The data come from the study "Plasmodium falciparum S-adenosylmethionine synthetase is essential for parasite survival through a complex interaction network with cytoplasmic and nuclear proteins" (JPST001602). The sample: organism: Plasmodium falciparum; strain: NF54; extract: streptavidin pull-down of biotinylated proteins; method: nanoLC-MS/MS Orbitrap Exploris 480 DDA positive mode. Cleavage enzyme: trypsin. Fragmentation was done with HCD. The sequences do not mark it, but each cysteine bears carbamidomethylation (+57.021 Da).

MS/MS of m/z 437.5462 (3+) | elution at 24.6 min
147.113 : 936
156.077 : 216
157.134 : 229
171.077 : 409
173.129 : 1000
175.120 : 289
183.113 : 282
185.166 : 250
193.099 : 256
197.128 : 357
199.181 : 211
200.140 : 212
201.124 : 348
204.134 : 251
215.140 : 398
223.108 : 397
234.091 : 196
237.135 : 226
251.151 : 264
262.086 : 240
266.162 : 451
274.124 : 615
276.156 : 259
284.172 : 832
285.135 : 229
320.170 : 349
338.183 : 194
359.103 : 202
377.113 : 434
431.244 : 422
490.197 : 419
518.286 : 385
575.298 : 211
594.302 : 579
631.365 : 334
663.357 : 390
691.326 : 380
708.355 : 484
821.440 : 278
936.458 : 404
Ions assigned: {"147.113": "y1", "284.172": "y2", "431.244": "y3", "594.302": "y4", "708.355": "y5", "821.440": "y6", "936.458": "y7", "274.124": "b2", "490.197": "b4", "266.162": "y2-H2O", "691.326": "y5-NH3", "359.103": "int. CTD-H2O", "377.113": "int. CTD"}
Best candidate: LCTDINYFHK (prob. 99%)
Modified residues: only the fixed ones; Chemical formula: C59H87N15O17S; Mass error: +3.2 ppm; Matched intensity: 43%; Backbone bonds with an ion: 8 of 9; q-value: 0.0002; Stretches of unproven order: L1-C2